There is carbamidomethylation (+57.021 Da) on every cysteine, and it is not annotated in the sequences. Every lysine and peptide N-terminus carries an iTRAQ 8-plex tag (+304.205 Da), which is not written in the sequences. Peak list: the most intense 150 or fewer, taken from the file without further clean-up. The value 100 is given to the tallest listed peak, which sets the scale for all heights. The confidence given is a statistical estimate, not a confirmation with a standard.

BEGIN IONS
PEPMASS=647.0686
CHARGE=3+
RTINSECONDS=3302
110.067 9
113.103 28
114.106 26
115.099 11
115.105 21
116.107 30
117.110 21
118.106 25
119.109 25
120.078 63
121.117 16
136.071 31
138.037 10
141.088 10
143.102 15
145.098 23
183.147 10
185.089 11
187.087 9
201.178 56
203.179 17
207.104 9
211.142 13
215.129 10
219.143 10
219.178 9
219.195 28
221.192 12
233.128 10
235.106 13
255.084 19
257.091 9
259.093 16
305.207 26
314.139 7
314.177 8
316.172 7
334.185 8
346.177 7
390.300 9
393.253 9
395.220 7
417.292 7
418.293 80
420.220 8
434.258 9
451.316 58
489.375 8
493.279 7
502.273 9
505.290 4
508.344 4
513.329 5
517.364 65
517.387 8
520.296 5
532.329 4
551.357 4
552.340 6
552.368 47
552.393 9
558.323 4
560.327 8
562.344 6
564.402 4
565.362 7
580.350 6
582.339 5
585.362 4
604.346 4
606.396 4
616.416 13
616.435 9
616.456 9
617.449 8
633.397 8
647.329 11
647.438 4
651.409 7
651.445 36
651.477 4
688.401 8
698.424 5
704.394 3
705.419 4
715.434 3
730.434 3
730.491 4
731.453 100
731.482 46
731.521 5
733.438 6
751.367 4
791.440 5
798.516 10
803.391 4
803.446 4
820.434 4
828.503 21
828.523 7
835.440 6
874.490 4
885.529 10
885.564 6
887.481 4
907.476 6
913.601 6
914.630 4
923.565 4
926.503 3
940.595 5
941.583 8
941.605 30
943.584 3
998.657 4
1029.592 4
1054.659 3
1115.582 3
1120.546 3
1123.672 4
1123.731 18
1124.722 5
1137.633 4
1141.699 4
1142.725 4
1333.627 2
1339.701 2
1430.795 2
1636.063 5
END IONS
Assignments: reporter = 113.103, reporter = 114.106, reporter = 115.105, reporter = 116.107, reporter = 117.110, reporter = 118.106, reporter = 119.109, reporter = 121.117, a1 = 390.300, b1 = 418.293, y5-18(2+) = 434.258, y1 = 451.316, a2 = 489.375, b2 = 517.364, y2 = 552.368, b3 = 616.435, y3 = 651.445, b4 = 731.453, y4 = 798.516, b5 = 828.523, y5 = 885.529, a6 = 913.601, b6 = 941.605, b8 = 1141.699
Top hit: LVVDPLLSFVTK [0.99]
PTMs: only the fixed ones
Formula: C78[13C]14H155N19[15N]2O23
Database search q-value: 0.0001
Neutral mass: 1938.184 Da
Stretches of unproven order: none

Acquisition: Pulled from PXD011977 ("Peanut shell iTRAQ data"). The sample was obtained from Arachis hypogaea. Sample conditions: run type: fraction series; material: shell; extract: high-pH reversed-phase peptide fraction; itraq channels: mixed treatment conditions. The protease here was trypsin. Instrument: TripleTOF 5600.